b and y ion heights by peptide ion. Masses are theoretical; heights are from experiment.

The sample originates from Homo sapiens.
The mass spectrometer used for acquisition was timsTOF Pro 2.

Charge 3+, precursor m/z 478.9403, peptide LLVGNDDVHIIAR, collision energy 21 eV
227.175 = 84 = b2+; 359.240 = 66 = y3+; 555.289 = 100 = y10++; 604.823 = 65 = y11++;
609.383 = 54 = y5+; 661.365 = 59 = y12++

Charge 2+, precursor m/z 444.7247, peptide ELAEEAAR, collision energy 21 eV
243.134 = 12 = b2+; 246.156 = 13 = y2+; 314.171 = 13 = b3+; 317.193 = 23 = y3+;
446.236 = 45 = y4+; 575.278 = 44 = y5+; 646.315 = 100 = y6+; 759.400 = 9 = y7+

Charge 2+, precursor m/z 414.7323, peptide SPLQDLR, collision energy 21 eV
288.203 = 19 = y2+; 298.176 = 14 = b3+; 403.230 = 2 = y3+; 426.235 = 2 = b4+;
531.289 = 100 = y4+; 541.262 = 10 = b5+; 654.346 = 3 = b6+

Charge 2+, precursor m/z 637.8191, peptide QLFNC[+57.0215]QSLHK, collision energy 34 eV
389.218 = 49 = b3+; 397.256 = 57 = y3+; 484.288 = 42 = y4+; 503.261 = 59 = b4+;
612.346 = 27 = y5+; 772.377 = 26 = y6+; 886.420 = 39 = y7+; 1033.488 = 100 = y8+;
1146.572 = 50 = y9+

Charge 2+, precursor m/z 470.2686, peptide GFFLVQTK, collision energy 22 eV
205.097 = 98 = b2+; 376.219 = 64 = y3+; 465.250 = 38 = b4+; 475.287 = 92 = y4+;
588.372 = 74 = y5+; 735.440 = 100 = y6+

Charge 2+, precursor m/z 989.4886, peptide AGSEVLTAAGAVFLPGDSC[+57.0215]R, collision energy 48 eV
345.140 = 73 = b4+; 444.209 = 79 = b5+; 557.293 = 100 = b6+; 691.283 = 82 = y6+;
804.367 = 46 = y7+; 928.473 = 26 = b11+; 951.435 = 19 = y8+; 1027.542 = 86 = b12+;
1050.504 = 45 = y9+; 1121.541 = 67 = y10+; 1249.599 = 96 = y12+; 1320.636 = 8 = y13+

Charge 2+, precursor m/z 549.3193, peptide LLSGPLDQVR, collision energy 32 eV
314.207 = 28 = b3+; 402.246 = 41 = y3+; 517.273 = 26 = y4+; 630.357 = 35 = y5+;
727.410 = 7 = y6+; 784.431 = 27 = y7+; 871.463 = 100 = y8+; 984.547 = 19 = y9+

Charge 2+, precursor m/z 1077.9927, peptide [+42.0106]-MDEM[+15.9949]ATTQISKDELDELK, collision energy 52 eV
260.197 = 66 = y2+; 418.128 = 69 = b3+; 565.163 = 58 = b4+; 636.200 = 60 = b5+;
746.393 = 82 = y6+; 861.420 = 100 = y7+; 1076.547 = 57 = y9+; 1189.631 = 74 = y10+

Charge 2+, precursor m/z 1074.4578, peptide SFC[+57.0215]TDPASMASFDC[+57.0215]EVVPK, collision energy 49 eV
395.138 = 83 = b3+; 571.345 = 75 = y5+; 611.213 = 100 = b5+; 779.303 = 47 = b7+;
846.403 = 8 = y7+; 866.335 = 33 = b8+; 993.471 = 77 = y8+; 997.375 = 28 = b9+;
1068.412 = 47 = b10+; 1080.503 = 28 = y9+; 1151.540 = 13 = y10+; 1155.445 = 31 = b11+;
1282.581 = 66 = y11+; 1369.613 = 16 = y12+; 1537.703 = 36 = y14+

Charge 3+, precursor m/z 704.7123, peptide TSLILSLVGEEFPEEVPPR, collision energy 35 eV
302.171 = 83 = b3+; 369.224 = 100 = y3+; 597.336 = 68 = y5+; 726.378 = 47 = y6+;
823.431 = 63 = y7+; 884.545 = 57 = b9+; 1006.041 = 99 = y18++; 1228.584 = 52 = y10+

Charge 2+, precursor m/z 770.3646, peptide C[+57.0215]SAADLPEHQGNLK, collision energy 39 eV
319.107 = 81 = b3+; 431.261 = 52 = y4+; 505.171 = 10 = b5+; 559.320 = 60 = y5+;
696.379 = 100 = y6+; 825.421 = 51 = y7+; 844.351 = 46 = b8+; 922.474 = 35 = y8+;
1035.558 = 33 = y9+; 1150.585 = 5 = y10+; 1166.490 = 30 = b11+; 1221.622 = 72 = y11+;
1292.659 = 30 = y12+

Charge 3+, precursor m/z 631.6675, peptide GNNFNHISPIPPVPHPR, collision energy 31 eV
286.115 = 36 = b3+; 351.706 = 42 = y6++; 400.232 = 39 = y7++; 491.230 = 47 = b9++;
506.283 = 100 = y4+; 547.773 = 55 = b10++; 605.352 = 19 = y5+; 605.359 = 26 = y11++;
684.285 = 26 = b6+; 694.359 = 31 = b13++; 702.405 = 70 = y6+; 797.369 = 30 = b7+;
799.457 = 90 = y7+; 884.401 = 40 = b8+; 912.541 = 19 = y8+; 981.454 = 21 = b9+;
1009.594 = 8 = y9+; 1094.538 = 47 = b10+